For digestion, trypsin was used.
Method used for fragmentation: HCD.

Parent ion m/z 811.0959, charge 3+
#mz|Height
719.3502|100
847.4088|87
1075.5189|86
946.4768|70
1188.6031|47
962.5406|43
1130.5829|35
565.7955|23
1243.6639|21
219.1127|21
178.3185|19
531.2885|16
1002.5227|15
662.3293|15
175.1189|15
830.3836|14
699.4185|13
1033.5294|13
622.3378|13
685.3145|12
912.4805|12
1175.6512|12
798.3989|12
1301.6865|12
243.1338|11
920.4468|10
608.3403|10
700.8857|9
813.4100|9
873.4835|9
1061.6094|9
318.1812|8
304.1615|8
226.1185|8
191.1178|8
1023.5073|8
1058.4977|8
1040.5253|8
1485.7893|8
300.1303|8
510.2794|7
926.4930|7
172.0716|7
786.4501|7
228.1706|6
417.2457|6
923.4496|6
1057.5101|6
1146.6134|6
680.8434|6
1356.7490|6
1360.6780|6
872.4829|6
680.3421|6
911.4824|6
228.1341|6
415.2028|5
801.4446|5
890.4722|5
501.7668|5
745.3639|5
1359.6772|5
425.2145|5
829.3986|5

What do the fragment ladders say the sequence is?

Precursor neutral mass is 2430.266 Da (m/z 811.0959, charge state 3+).

y ladder as read from the C-terminus, with water plus a proton (19.018) as the base:
y1 175.1189: +156.1011 = R
y2 304.1615: +129.0426 = E
y3 417.2457: +113.0842 = L/I
y4 531.2885: +114.0428 = N
y5 662.3293: +131.0408 = M
y6 719.3502: +57.0209 = G
y7 847.4088: +128.0586 = Q
y8 946.4768: +99.0680 = V
y9 1075.5189: +129.0421 = E
y10 1188.6031: +113.0842 = L/I
y11 1301.6865: +113.0834 = L/I
What remains between the final y ion and the whole peptide (MH+)? 1129.59 = a gap of unknown composition

b series, read from the N-terminus, beginning at a proton (1.007):
b2 219.1127: +218.1054 = possibly A + F
b3 318.1812: +99.0685 = V
b 699.4185: +381.2373 = a gap of unknown composition
b 786.4501: +87.0316 = S
b 873.4835: +87.0334 = S
b 1002.5227: +129.0392 = E
b 1130.5829: +128.0602 = Q
b 1243.6639: +113.0810 = L/I
b 1356.7490: +113.0851 = L/I
b 1485.7893: +129.0403 = E

That gives <218.1054>V<381.2373>SSEQLLEVQGMNLER; these steps do not settle the rest. L = Leu or Ile.

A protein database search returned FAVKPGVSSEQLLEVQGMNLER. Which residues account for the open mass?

218.1054 Da is FA, whose residues add up to 218.106.
381.2373 Da is KPGV, whose residues add up to 381.238.
The peptide's calculated mass is 2430.258 Da.

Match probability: 99%
Fragment ions:
y1: 175.12
a2: 191.12
b2: 219.11
int. VQ: 228.13
int. VK: 228.17
int. LE: 243.13
y2: 304.16
b3: 318.18
y7-H2O(2+): 415.20
y3: 417.25
b10(2+): 501.77
y4: 531.29
b11(2+): 565.80
b12(2+): 622.34
y5: 662.33
b7: 699.42
y6: 719.35
b8: 786.45
y7-H2O: 829.40
y7-NH3: 830.38
y7: 847.41
b9: 873.48
y8: 946.48
b10: 1002.52
y9-H2O: 1057.51
y9-NH3: 1058.50
y9: 1075.52
b11: 1130.58
y10: 1188.60
b12: 1243.66
y11: 1301.69
b13: 1356.75
b14: 1485.79